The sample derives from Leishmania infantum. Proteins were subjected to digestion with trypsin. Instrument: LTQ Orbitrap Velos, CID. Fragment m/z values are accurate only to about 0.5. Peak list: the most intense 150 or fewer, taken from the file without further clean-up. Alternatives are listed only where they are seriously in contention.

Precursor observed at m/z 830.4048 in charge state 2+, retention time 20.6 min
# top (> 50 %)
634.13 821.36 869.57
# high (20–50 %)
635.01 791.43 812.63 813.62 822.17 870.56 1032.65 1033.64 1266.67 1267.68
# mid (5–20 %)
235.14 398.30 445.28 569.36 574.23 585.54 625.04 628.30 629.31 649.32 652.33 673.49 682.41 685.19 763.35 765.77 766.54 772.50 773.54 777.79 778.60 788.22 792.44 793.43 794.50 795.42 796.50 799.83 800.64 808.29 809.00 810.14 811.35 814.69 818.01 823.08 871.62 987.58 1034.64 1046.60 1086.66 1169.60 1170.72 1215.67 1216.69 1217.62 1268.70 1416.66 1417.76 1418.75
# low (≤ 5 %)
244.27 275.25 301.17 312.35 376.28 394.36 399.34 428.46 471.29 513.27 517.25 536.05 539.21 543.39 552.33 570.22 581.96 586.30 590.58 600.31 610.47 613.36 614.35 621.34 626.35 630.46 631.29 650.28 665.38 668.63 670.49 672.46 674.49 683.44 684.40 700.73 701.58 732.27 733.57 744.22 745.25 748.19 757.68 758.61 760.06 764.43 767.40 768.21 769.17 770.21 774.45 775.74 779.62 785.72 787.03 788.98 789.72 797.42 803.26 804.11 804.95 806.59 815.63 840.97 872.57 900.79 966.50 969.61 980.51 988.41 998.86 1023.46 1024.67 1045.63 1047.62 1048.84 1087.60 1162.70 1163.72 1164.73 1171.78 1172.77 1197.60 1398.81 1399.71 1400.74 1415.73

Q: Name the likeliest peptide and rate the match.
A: (ac)-SYTPHYPVVESNPK
Estimated probability: 99%
Lower-ranked matches: none in contention

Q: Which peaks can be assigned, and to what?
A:
y2 244.27
y4 445.28
y5 574.23
y6 673.49
y7 772.50
y8 869.57
y9 1032.65
y10 1169.60
y10++ 585.54
y11 1266.67
y11++ 634.13
b5 628.30
b6 791.43
b8 987.58
b9 1086.66
b10 1215.67
b12 1416.66
y11-H2O++ 625.04
b2-H2O 275.25
b3-H2O 376.28
b8-H2O 969.61
b10-H2O 1197.60
b12-H2O 1398.81
b12-NH3 1399.71
a5 600.31
a6 763.35
precursor-H2O++ 821.36
b5 iso1 629.31
y6 iso1 674.49
b6 iso1 792.44
y8 iso1 870.56
b8 iso1 988.41
y9 iso1 1033.64
b9 iso1 1087.60
y10 iso1 1170.72
b10 iso1 1216.69
y11 iso1 1267.68
b12-NH3 iso1 1400.74
b12 iso1 1417.76

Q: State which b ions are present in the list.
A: b5, b6, b8, b9, b10 and b12.